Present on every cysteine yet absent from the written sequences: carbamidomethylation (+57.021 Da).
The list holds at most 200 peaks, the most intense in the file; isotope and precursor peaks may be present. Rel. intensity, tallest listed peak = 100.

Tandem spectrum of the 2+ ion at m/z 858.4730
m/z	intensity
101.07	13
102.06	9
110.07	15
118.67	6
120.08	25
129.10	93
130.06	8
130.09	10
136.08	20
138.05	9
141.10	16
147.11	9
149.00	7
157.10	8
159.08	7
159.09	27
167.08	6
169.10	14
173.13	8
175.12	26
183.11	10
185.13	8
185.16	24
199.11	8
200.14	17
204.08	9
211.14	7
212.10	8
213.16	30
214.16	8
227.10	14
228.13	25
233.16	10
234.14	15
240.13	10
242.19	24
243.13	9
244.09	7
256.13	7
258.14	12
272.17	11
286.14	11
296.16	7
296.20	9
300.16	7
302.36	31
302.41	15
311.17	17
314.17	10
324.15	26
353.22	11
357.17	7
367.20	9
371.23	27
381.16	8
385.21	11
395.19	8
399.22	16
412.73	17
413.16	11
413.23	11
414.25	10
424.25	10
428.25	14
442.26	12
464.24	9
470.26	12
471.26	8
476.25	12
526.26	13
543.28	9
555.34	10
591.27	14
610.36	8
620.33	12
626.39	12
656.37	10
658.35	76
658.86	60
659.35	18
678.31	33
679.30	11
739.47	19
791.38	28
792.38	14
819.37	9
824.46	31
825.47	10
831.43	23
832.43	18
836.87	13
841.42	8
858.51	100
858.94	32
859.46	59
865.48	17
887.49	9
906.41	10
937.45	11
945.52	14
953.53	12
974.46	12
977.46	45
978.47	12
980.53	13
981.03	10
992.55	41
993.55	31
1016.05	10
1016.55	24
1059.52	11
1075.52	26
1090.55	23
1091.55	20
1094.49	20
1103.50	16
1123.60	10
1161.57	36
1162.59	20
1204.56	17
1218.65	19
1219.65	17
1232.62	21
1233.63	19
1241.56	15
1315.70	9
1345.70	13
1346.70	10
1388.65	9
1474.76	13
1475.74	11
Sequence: LKELAALWLSDNQSK - near certain
Formula: C77H126N20O24
Monoisotopic mass: 1714.9254 Da
Intensity explained: 30%
Backbone bonds with an ion: 12 of 14
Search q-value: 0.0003
Observed mass: 1714.931 Da
Stretches of unproven order: L1-K2, N12-Q13
Peak labels:
y1 +K 147.11
y2 +S 234.14
y4 +NQ 476.25
y5 +D 591.27
y6 +S 678.31
y7 +L 791.38
y8 +W 977.46
y9 +L 1090.55
y10 +A 1161.57
y11 +A 1232.62
y12 +L 1345.70
y13 +E 1474.76
b2 +LK 242.19
b3 +E 371.23
b5 +LA 555.34
b6 +A 626.39
b7 +L 739.47
y1-H2O 129.10
y1-NH3 130.09
b3-H2O 353.22
int. ELA-H2O 296.16
int. ELA 314.17
int. ELAA 385.21
int. KELA 442.26
Q immonium 101.07
E immonium 102.06
W immonium 159.09
y6 isotope 679.30
y7 isotope 792.38
y8 isotope 978.47
y9 isotope 1091.55
y10 isotope 1162.59
y11 isotope 1233.63
y12 isotope 1346.70
y13 isotope 1475.74

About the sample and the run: Species listed for the study: Mus musculus and Rattus norvegicus. The sample: material: brain membrane fraction; treatment: none (input membranes); method: Q Exactive HF-X, HCD top25. The peptides come from proteins digested with trypsin. Which fragmentation method? HCD.